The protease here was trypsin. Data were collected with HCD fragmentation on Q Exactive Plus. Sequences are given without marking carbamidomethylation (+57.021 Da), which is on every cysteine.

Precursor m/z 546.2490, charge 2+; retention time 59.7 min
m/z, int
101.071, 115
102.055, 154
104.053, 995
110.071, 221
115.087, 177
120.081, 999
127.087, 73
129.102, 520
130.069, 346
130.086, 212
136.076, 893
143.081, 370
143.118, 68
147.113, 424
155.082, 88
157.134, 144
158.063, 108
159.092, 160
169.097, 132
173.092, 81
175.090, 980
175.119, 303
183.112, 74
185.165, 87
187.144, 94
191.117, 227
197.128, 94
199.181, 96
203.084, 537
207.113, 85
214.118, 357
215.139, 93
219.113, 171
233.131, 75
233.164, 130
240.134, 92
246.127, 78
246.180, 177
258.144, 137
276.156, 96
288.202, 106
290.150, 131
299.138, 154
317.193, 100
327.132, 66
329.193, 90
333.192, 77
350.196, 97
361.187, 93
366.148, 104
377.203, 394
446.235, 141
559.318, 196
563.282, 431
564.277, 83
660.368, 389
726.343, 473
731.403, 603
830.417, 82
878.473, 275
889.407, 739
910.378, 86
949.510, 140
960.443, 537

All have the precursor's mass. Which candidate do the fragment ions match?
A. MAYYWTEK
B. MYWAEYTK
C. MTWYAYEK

Candidate A, MAYYWTEK.

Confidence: 99%
Matched peaks: y1+ at 147.113 | y2+ at 276.156 | y3+ at 377.203 | y4+ at 563.282 | y5+ at 726.343 | y6+ at 889.407 | y7+ at 960.443 | b2+ at 203.084 | b3+ at 366.148 | y1-H2O+ at 129.102 | y1-NH3+ at 130.086 | y2-H2O+ at 258.144 | a2+ at 175.090 | internal-YY-CO at 299.138 | internal-YY at 327.132 | imm E at 102.055 | imm M at 104.053 | imm Y at 136.076 | imm W at 159.092
Looks chimeric with: AAAFATLEAAR [z=2] - b2+ at 143.081 | y1+ at 175.119 | b3+ at 214.118 | y3+ at 317.193 | b4+ at 361.187 | y4+ at 446.235 | y5+ at 559.318 | y6+ at 660.368 | y7+ at 731.403 | y8+ at 878.473 | y9+ at 949.510